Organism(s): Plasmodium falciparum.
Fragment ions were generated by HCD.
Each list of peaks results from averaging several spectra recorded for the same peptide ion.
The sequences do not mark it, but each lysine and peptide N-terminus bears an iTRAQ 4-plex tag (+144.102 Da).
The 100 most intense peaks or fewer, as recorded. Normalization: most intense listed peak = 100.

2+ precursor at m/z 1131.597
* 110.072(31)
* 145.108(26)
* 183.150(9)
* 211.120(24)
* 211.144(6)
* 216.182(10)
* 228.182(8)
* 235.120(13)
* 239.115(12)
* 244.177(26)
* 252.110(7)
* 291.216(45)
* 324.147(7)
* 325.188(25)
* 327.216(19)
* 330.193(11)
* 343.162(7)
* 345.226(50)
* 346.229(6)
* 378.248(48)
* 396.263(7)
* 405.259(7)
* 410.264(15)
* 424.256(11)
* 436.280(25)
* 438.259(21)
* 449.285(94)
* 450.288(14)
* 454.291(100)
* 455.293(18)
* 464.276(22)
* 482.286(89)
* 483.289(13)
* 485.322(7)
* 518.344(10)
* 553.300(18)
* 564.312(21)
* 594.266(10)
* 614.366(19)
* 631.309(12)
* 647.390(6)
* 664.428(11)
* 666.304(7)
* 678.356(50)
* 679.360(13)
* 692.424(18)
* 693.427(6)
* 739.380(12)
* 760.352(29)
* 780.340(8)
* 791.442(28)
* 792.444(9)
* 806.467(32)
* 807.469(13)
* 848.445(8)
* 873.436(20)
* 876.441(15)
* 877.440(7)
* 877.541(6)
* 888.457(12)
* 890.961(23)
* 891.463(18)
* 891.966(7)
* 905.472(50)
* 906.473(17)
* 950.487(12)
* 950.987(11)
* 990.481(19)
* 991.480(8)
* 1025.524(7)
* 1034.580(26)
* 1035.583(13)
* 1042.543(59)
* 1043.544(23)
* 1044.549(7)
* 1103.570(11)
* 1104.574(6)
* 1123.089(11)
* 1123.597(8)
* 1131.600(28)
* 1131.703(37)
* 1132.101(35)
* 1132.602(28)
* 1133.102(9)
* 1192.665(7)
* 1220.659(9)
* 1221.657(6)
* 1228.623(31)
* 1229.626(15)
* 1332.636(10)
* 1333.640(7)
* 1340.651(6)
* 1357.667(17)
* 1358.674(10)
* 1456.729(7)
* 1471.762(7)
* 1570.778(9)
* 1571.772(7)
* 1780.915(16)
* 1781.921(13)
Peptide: VTHPINVEWHNINDASK [99%]
Mods: only the fixed ones
Formula: C95[13C]6H156N28[15N]2O29
Share of listed intensity explained: 76%
Residues the ladder does not order: P4-I5, V7-E8, H10-N11
Fragment annotation: a3 454.291, y3 449.285, b3 482.286, y8 1042.543, y5 678.356, b2 345.226, y2 378.248, y1 291.216, precursor++ isotope 1132.101, b6 806.467, y9 1228.623, immonium H 110.072, precursor++ 1131.600, precursor++ 2nd isotope 1132.602, y6 791.442, whole tag 145.108, b8 1034.580, b1 244.177, internal PIN 325.188, internal TH-CO 211.120, y14++ 890.961, y8 isotope 1043.544, b3-H2O 464.276, y4 564.312, b2-H2O 327.216, a3 isotope 455.293, y14++ isotope 891.463, b5 692.424, internal PINVE 553.300, y14 1780.915, y9 isotope 1229.626, y3 isotope 450.288, y5 isotope 679.360, b6 isotope 807.469, y14 isotope 1781.921, b3 isotope 483.289, b8 isotope 1035.583, internal HP 235.120, internal TH 239.115, internal PINVEW 739.380, y15-H2O++ 950.487, y7-NH3 888.457, internal PINV 424.256, precursor-NH3++ 1123.089, y15-H2O++ isotope 950.987, a5 664.428, a1 216.182, b9 1220.659, y6 isotope 792.444, y12 1570.778, precursor++ 3rd isotope 1133.102, internal PI-CO 183.150, precursor-NH3++ isotope 1123.597, y8-NH3 1025.524, y14++ 2nd isotope 891.966, internal WH 324.147, y12 isotope 1571.772, y11 1456.729, y8 2nd isotope 1044.549, internal HN 252.110, a9 1192.665, b11 1471.762, internal NVE 343.162, b2 isotope 346.229, internal PI 211.144, b9 isotope 1221.657, b5 isotope 693.427